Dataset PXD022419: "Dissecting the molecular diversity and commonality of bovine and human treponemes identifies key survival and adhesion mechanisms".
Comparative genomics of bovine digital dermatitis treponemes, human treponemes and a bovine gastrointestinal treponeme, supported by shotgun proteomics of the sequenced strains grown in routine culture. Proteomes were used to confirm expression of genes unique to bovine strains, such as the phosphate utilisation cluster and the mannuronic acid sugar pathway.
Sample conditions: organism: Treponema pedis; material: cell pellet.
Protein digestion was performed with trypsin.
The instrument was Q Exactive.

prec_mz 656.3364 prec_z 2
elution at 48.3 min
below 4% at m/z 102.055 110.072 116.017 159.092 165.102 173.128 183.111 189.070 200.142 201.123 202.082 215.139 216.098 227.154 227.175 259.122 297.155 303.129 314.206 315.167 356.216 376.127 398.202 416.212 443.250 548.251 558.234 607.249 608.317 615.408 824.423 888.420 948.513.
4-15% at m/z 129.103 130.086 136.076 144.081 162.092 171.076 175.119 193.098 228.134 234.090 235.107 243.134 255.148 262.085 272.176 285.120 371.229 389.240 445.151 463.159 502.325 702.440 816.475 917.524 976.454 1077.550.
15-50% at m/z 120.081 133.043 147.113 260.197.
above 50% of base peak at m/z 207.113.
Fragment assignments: 147.113 is y1 +K, 260.197 is y2 +I, 389.240 is y3 +E, 502.325 is y4 +L, 615.408 is y5 +I, 702.440 is y6 +S, 816.475 is y7 +N, 917.524 is y8 +T, 1077.550 is y9 +C(+57.02), 235.107 is b2 +SF, 129.103 is y1-18, 130.086 is y1-17, 371.229 is y3-18, 207.113 is a2, 173.128 is int. SI-28, 183.111 is int. SI-18, 201.123 is int. SI, 202.082 is int. NS, 215.139 is int. LE-28, 216.098 is int. TN, 227.175 is int. IL, 234.090 is int. C(+57.02)T-28, 243.134 is int. LE, 262.085 is int. C(+57.02)T, 285.120 is int. TNS-18, 297.155 is int. NSI-18, 303.129 is int. TNS, 314.206 is int. SIL, 315.167 is int. NSI, 356.216 is int. ILE, 376.127 is int. C(+57.02)TN, 416.212 is int. TNSI, 443.250 is int. SILE, 463.159 is int. C(+57.02)TNS, 102.055 is immonium E, 120.081 is immonium F, 133.043 is immonium C(cam)
Ranked matches: {"SFC(+57.02)TNSILEIK": 0.99}
Formula: C57H94N14O19S | Calculated monoisotopic mass: 1310.6540 Da | Precursor error: +3.2 ppm | Intensity explained: 77% | Backbone bonds with an ion: 9 of 10 | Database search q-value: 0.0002 | From protein: Uncharacterized protein (TPE_2770, S5ZRC1) | Residues: 54-64 | Order not fixed by the main ion series: S1-F2